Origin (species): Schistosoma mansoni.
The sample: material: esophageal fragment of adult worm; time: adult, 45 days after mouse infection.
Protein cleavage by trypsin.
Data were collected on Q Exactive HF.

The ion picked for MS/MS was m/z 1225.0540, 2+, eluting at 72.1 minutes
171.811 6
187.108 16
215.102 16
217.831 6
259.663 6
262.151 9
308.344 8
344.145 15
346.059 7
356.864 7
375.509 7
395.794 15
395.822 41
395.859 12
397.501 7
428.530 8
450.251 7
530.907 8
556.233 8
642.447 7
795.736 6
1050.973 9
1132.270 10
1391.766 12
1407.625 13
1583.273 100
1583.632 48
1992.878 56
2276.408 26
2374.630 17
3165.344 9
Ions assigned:
187.108,a2
215.102,b2
262.151,y2
344.145,b3
1992.878,y18
First choice: DVEIPPTVSSFATSYYGDEESR - 0.60
Precursor neutral mass: 2448.093 Da